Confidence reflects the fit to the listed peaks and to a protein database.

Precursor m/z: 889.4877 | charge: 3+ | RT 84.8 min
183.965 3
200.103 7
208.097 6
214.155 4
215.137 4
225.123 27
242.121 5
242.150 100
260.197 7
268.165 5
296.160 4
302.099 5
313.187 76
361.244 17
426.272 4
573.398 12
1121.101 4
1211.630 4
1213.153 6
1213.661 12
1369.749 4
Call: IQALDGEVDLEIRPGVQSGDVLTIK with an M+1 precursor
Estimated confidence: 0.90
Molecular formula: C116H197N31O40
Monoisotopic mass: 2664.4334 Da
Share of listed intensity explained: 84%
Bond coverage: 6 of 24
Order not shown by the fragments: I1-Q2, D5-D20, V21-L22, I24-K25
Peak assignments:
183.965 3 ?
200.103 7 int(QA)
208.097 6 ?
214.155 4 a2
215.137 4 int(LT)
225.123 27 b2-NH3
242.121 5 ?
242.150 100 b2
260.197 7 y2
268.165 5 ?
296.160 4 b3-NH3
302.099 5 int(DGE)
313.187 76 b3
361.244 17 y3
426.272 4 b4
573.398 12 y5
1121.101 4 ?
1211.630 4 ?
1213.153 6 ?
1213.661 12 ?
1369.749 4 ?

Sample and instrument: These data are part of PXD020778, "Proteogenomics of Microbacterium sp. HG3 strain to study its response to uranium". The sample was taken from Microbacterium sp. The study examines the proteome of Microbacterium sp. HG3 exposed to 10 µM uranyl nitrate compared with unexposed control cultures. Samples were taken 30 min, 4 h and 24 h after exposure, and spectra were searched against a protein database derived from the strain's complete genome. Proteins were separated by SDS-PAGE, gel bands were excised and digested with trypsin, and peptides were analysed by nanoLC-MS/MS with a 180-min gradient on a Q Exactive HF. The sample was digested using trypsin. The instrument in this experiment was Q Exactive HF.